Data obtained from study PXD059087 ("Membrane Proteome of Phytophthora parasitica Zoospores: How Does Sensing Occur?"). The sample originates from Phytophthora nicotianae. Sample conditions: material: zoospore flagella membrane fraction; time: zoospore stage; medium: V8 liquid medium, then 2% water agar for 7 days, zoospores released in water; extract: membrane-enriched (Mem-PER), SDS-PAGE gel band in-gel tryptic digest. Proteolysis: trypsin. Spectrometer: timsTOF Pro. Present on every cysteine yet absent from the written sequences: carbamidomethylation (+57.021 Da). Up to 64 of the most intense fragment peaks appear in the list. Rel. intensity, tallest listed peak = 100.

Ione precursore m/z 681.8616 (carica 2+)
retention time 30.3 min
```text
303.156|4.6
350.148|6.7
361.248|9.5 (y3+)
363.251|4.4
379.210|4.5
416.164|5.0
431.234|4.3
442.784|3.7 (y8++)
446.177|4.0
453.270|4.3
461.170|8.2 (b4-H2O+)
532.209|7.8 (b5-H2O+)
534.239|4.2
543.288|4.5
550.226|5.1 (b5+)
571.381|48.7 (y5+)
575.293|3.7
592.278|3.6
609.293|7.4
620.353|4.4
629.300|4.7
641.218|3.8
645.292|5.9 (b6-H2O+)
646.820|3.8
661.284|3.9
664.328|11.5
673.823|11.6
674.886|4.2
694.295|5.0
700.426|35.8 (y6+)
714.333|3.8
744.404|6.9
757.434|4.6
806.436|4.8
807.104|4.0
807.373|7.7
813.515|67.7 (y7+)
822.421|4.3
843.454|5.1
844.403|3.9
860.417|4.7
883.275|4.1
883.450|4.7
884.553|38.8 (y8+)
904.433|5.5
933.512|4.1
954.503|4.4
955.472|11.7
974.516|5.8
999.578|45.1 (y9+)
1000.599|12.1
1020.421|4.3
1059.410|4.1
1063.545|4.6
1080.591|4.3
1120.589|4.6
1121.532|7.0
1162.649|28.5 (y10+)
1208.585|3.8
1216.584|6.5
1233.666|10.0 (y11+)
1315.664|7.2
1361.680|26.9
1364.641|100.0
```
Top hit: EAYDALEPIITK [99%]
Modified residues: none
Calculated mass: 1361.7078 Da
Precursor mass error: +0.6 ppm
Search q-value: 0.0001
Observed mass: 1361.709 Da